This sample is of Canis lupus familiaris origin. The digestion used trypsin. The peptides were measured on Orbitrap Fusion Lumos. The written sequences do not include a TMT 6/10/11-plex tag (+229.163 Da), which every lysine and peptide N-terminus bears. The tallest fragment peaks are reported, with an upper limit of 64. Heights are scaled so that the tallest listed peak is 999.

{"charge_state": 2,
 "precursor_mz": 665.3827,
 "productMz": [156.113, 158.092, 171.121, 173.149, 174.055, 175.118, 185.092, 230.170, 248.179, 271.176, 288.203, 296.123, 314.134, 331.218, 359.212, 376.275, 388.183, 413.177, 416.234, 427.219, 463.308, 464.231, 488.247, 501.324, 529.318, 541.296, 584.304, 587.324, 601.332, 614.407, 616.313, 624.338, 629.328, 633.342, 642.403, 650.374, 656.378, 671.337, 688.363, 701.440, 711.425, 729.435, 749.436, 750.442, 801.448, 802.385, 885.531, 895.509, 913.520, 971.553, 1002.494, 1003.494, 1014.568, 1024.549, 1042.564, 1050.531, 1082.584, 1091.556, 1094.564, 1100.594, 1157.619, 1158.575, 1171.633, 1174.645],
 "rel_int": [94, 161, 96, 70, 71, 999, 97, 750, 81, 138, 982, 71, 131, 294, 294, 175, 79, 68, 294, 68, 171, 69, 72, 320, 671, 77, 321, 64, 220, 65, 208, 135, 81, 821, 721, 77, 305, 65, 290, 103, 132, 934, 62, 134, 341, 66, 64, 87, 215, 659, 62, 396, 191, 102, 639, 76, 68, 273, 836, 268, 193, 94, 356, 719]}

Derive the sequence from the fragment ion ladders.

Charge 2+ and m/z 665.3827 put the neutral mass of the precursor at 1328.751 Da.

y series from the C-terminal end, starting value H2O + H+ (19.018):
y1 175.118: +156.100 = R
y2 288.203: +113.085 = L/I
y ion 601.332: +313.129 = a gap, left open
y ion 688.363: +87.031 = S
y ion 801.448: +113.085 = L/I
y ion 971.553: +170.105 = a gap consistent with A + V, or G + L/I
From the last y ion to the intact peptide (MH+): 358.21 = E with the terminal +229.16

b series, N-terminal residue first, counted from a proton (1.007):
b1 359.212: +358.205 = E with the terminal +229.16
b2 416.234: +57.022 = G
b3 529.318: +113.084 = L/I
b4 642.403: +113.085 = L/I
b5 729.435: +87.032 = S
b7 913.520: +184.085 = a gap consistent with P + S
b8 1042.564: +129.044 = E
The gap from the last b ion to the whole peptide (MH+, less water) is 269.18, which corresponds to a gap consistent with L/I + R

So far the sequence reads EGLLS{184.085}ELR, with masses in place of the unread parts. L = Leu or Ile.

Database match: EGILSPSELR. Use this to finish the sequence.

Gap 184.085 -> PS (184.085)
Total: 1328.750 Da calculated, 1328.751 Da from the precursor.

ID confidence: very high, 99%
Fragment annotation:
| m/z | ion |
|---|---|
| 158.092 | y1-NH3 |
| 175.118 | y1 |
| 185.092 | int(SP) |
| 230.170 | cleaved tag |
| 271.176 | y2-NH3 |
| 288.203 | y2 |
| 296.123 | int(PSE-H2O) |
| 314.134 | int(PSE) |
| 331.218 | a1 |
| 359.212 | b1 |
| 416.234 | b2 |
| 427.219 | int(PSEL) |
| 501.324 | a3 |
| 529.318 | b3 |
| 584.304 | y5-NH3 |
| 601.332 | y5 |
| 614.407 | a4 |
| 642.403 | b4 |
| 656.378 | precursor-H2O^2+ |
| 671.337 | y6-NH3 |
| 688.363 | y6 |
| 701.440 | a5 |
| 711.425 | b5-H2O |
| 729.435 | b5 |
| 801.448 | y7 |
| 885.531 | a7 |
| 895.509 | b7-H2O |
| 913.520 | b7 |
| 971.553 | y9 |
| 1014.568 | a8 |
| 1024.549 | b8-H2O |
| 1042.564 | b8 |